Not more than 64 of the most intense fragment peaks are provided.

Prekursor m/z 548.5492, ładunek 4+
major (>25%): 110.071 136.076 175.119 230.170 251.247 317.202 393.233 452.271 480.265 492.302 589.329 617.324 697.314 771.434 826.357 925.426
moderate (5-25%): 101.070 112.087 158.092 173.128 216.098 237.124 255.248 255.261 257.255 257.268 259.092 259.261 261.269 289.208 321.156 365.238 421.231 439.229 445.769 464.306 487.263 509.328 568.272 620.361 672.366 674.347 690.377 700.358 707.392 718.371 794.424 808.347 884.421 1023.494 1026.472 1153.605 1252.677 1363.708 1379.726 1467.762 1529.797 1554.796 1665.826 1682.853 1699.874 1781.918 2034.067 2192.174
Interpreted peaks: 101.070 imm(Q) | 112.087 imm(R-NH3) | 136.076 imm(Y) | 158.092 y1-NH3 | 175.119 y1 | 230.170 whole tag | 365.238 a1 | 393.233 b1 | 464.306 a2 | 487.263 y4 | 492.302 b2 | 620.361 b3 | 707.392 b4 | 794.424 b5 | 884.421 y7-NH3 | 1153.605 y9-NH3 | 1252.677 y10-NH3 | 1467.762 y12-NH3 | 1554.796 y13-NH3 | 1682.853 y14-NH3 | 1699.874 y14 | 1781.918 y15-NH3
Interpretation: (tmt)-YVQSSQVIREERPSQR
Probability: 90%
Modifications: a TMT 6/10/11-plex tag on the N-terminus; Formula: C90[13C]4H156N29[15N]O30; Calculated monoisotopic mass: 2190.1708 Da; Precursor mass error: -1.4 ppm; Matched intensity: 29%; Bond coverage: 7 of 15; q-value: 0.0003; Source protein: Uncharacterized protein (MGAL_10B016697, A0A8B6FPE6); Residues: 169-184; Protein's organism: Mytilus galloprovincialis

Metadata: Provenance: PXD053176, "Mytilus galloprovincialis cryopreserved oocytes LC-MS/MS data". The material is from Mytilus galloprovincialis. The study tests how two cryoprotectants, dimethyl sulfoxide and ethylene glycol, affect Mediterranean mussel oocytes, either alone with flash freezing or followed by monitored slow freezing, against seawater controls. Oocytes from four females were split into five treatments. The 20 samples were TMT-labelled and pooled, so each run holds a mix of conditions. Sample details: material: oocytes; multiplexed conditions: seawater control, DMSO 1.5 M, ethylene glycol 1.5 M, each cryoprotectant with flash freezing or monitored slow freezing; fraction: 3. For digestion, trypsin was used. The mass spectrometer used for acquisition was LTQ Orbitrap Elite.